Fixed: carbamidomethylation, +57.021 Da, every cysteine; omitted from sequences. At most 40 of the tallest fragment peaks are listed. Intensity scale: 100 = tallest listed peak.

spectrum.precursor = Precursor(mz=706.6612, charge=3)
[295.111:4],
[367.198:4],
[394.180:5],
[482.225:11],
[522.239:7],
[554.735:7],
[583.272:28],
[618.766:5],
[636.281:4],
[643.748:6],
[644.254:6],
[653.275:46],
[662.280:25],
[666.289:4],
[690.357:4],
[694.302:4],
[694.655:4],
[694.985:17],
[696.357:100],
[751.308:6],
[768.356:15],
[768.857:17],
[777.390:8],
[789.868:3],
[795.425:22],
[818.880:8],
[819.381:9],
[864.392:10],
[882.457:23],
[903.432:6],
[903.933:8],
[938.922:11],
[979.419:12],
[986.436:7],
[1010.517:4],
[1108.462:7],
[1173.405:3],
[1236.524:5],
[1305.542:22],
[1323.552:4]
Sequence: YMVQNDLDEQSVITDGYK
How sure: 99%
Other possibilities: none found
Formula: C91H140N22O34S
Calculated monoisotopic mass: 2116.9623 Da
Precursor error: -0.3 ppm
Explained intensity: 59%
Bond coverage: 14 of 17
Neutral mass: 2116.962 Da
Cleavage: one end was not made by the enzyme
Peak identities:
m/z 295.111: b2
m/z 367.198: y3
m/z 394.180: b3
m/z 482.225: y4
m/z 522.239: b4
m/z 583.272: y5
m/z 636.281: b5
m/z 696.357: y6
m/z 751.308: b6
m/z 789.868: y14-H2O++
m/z 795.425: y7
m/z 864.392: b7
m/z 882.457: y8
m/z 903.432: y16-H2O++
m/z 903.933: y16-H2O++ isotope
m/z 979.419: b8
m/z 1010.517: y9
m/z 1108.462: b9
m/z 1236.524: b10
m/z 1305.542: b11-H2O
m/z 1323.552: b11

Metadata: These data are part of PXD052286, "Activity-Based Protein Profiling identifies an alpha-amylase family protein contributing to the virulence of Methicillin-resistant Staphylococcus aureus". Taxonomy: Staphylococcus aureus. Activity-based protein profiling was used to find active retaining glycosidases in methicillin-resistant Staphylococcus aureus as possible drug targets. Live USA300 JE2 cells were labelled with a cocktail of three biotinylated glycosidase probes or with DMSO vehicle, in three biological replicates, and the probe-bound proteins were enriched on streptavidin and identified by LC-MS/MS. Candidate enzymes were then tested by CRISPRi silencing for growth, biofilm formation and virulence. Sample details: strain: USA300 JE2; material: cells; medium: tryptic soy agar with 100 mM MgCl2; time: 24 h growth; extract: streptavidin enrichment of probe-labelled proteins. Digestion enzyme: trypsin. Recorded with CID fragmentation (instrument: LTQ Orbitrap).